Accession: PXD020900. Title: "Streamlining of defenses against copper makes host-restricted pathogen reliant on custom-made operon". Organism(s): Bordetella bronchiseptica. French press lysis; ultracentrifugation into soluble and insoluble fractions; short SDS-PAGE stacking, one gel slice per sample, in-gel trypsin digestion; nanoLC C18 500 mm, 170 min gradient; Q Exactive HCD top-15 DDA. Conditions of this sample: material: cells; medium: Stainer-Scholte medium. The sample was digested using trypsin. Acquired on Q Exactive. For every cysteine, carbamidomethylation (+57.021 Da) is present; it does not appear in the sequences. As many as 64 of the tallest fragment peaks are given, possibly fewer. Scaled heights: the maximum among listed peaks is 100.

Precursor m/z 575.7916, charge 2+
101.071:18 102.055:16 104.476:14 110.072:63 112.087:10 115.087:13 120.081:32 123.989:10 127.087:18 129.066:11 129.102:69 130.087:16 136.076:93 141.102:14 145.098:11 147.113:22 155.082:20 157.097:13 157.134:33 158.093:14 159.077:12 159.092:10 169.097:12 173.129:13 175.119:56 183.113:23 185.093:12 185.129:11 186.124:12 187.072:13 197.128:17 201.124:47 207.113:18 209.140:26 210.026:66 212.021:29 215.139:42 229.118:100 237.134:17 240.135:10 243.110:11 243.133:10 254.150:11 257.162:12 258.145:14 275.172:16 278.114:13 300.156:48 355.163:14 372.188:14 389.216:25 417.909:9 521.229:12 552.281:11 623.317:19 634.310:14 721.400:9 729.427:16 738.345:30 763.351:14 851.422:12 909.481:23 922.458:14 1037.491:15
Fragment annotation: 147.113 is y1, 275.172 is y2, 389.216 is y3, 552.281 is y4, 623.317 is y5, 738.345 is y6, 851.422 is y7, 922.458 is y8, 1037.491 is y9, 229.118 is b2, 300.156 is b3, 129.102 is y1-H2O, 130.087 is y1-NH3, 257.162 is y2-H2O, 258.145 is y2-NH3, 372.188 is y3-NH3, 201.124 is a2, 101.071 is immonium Q, 136.076 is immonium Y
Plausible peptides:
1) LDALDAYNQK 99%
Formula: C50H79N13O18 | Intensity explained: 41% | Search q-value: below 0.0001 | From protein: Type III restriction enzyme (BB0913, A0A0H3LRK7) | Location: 279-288 | Species: Bordetella bronchiseptica | Neutral mass: 1149.569 Da | Residues whose order the peaks leave open: none